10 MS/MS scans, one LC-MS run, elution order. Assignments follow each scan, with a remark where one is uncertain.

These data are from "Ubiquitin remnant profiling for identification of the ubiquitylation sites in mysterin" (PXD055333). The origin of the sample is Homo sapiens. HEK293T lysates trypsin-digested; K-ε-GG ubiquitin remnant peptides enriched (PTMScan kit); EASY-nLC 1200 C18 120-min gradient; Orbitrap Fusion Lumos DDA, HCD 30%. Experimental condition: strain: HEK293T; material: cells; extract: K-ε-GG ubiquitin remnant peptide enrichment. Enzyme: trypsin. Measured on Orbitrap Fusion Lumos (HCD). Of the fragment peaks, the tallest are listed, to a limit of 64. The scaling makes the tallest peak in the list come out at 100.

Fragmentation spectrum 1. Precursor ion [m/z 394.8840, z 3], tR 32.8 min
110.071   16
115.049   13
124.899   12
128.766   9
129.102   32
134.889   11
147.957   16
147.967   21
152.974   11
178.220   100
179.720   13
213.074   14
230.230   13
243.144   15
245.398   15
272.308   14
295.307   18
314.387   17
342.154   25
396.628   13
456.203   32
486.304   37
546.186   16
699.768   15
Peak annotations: {"y4": 486.304, "b3 +GHF": 342.154, "b4 +N": 456.203, "y1-H2O": 129.102, "imm H": 110.071}
Proposed peptide: GHFNIQPNKK (leaning)

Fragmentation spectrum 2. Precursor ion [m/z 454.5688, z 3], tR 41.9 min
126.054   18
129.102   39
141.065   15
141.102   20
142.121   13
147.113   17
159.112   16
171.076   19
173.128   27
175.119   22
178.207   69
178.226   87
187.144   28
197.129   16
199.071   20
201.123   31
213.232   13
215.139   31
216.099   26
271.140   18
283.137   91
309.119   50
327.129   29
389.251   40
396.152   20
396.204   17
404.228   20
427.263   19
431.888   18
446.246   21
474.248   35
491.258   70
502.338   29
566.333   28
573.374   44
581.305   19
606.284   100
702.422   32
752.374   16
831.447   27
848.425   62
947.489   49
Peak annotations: {"y1 +K": 147.113, "y2 +K[GG]": 389.251, "y3 +L": 502.338, "y4 +A": 573.374, "y5 +E": 702.422, "y6 +E": 831.447, "y1-H2O": 129.102, "b2-H2O": 199.071, "b3-H2O": 327.129}
Proposed peptide: ESQSVEEALK[GG]K (fairly confident)
Theoretical neutral mass: 1360.6834 Da
Error: +0.8 ppm
Intensity explained: 20%
Order not fixed by the main ion series: E1-V5

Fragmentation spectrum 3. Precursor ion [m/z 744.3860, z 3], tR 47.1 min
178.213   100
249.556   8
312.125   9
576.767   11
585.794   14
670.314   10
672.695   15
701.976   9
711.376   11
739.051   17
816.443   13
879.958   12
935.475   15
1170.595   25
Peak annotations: none
Proposed peptide: unassigned

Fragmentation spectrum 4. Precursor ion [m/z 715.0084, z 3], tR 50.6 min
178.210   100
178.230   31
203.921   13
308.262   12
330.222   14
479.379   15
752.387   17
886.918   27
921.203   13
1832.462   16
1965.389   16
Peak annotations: {"y7": 752.387, "y15++": 886.918}
Proposed peptide: AGK[GG]YLEHGEYEGNLYGTK (tentative)

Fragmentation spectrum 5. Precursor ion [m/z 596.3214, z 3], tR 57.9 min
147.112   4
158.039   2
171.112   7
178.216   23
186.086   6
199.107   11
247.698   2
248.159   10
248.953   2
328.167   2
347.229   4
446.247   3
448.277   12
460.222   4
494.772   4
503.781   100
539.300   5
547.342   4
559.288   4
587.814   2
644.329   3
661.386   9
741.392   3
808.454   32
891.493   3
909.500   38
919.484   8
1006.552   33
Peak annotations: none
Proposed peptide: none found

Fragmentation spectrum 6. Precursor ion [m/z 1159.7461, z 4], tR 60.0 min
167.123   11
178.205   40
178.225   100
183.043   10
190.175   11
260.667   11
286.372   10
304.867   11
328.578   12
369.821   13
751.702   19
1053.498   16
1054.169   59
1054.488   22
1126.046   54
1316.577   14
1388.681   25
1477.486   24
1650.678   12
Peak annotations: none
Proposed peptide: no peptide assigned

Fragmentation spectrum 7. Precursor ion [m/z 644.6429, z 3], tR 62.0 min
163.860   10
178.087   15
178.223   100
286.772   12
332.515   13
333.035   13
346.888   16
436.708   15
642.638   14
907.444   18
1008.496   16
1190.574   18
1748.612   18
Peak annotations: {"y8": 907.444, "y9 +T": 1008.496}
Proposed peptide: FSK[GG]ENGFTGWTETSVK (tentative)

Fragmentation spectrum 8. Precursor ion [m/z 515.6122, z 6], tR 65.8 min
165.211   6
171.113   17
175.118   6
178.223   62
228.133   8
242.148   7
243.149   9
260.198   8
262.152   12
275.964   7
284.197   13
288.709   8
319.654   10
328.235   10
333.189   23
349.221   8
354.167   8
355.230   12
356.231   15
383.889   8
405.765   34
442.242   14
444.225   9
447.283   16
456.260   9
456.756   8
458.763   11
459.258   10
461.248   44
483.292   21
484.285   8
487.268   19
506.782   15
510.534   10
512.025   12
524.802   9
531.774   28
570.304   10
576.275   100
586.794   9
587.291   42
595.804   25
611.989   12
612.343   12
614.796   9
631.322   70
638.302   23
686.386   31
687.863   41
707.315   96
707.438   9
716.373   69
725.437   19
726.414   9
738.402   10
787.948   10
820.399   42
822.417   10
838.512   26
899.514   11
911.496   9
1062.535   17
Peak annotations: none
Proposed peptide: unknown

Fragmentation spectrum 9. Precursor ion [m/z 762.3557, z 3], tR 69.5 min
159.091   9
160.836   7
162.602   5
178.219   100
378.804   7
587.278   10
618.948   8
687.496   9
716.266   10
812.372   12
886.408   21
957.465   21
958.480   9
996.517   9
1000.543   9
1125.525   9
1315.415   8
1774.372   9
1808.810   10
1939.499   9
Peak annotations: none
Proposed peptide: no peptide assigned

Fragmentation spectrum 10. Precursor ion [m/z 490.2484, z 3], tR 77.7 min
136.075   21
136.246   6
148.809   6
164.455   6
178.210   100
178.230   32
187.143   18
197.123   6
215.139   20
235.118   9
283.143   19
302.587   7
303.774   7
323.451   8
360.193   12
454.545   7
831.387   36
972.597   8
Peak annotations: none
Proposed peptide: unidentified